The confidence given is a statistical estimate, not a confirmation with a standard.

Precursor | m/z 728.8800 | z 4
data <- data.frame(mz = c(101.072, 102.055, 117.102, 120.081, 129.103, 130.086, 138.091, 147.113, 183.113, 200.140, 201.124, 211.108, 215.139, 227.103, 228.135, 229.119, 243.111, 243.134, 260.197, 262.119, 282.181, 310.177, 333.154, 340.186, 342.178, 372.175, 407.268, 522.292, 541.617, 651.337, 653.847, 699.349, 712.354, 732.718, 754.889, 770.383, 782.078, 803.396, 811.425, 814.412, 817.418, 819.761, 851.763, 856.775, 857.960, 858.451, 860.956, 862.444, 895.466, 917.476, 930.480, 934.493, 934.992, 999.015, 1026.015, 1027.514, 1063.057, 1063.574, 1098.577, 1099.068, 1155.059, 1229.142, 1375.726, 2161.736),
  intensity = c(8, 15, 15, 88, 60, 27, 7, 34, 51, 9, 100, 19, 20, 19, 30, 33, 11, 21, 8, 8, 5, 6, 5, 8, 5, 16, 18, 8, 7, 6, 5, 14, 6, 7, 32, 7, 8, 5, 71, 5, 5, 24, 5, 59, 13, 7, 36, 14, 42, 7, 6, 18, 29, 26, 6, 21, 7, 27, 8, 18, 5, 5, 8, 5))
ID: EVVQNFAKEFVISDRKELEEDFIK, 99%
Modifications: none | Elemental formula: C132H206N32O42 | Monoisotopic mass: 2911.4967 Da | Error: -2.0 ppm | Matched intensity: 75% | Source protein: Coactosin-like protein (COTL1, Q14019) | Residues: 103-126 | Species: Homo sapiens
Peak annotations: 201.124: a2, 120.081: F immonium, 811.425: y13(2+), 129.103: y1-H2O, 895.466: y22(3+), 860.956: y14(2+), 147.113: y1, 229.119: b2, 754.889: y12(2+), 228.135: int(VQ), 934.992: y15(2+) 13C, 130.086: y1-NH3, 999.015: y16(2+), 819.761: y20(3+), 1027.514: b9-H2O, 243.134: int(EL), 215.139: int(EL-CO), 211.108: b2-H2O, 407.268: y3, 934.493: y15(2+), 372.175: int(ELE), 102.055: a1, 699.349: b6-H2O, 862.444: y21(3+), 243.111: int(QN), 200.140: int(AK), 1098.577: y18(2+), 260.197: y2, 101.072: Q immonium, 262.119: int(NF), 522.292: y4, 732.718: y18(3+), 770.383: b7-H2O, 1063.057: y17(2+), 651.337: y5, 310.177: b3-H2O, 1229.142: y20(2+), 333.154: int(NFA), 653.847: y10(2+), 342.178: int(VQN)

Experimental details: Material from Homo sapiens was analysed. Enzyme: trypsin. Fragmentation was done with HCD.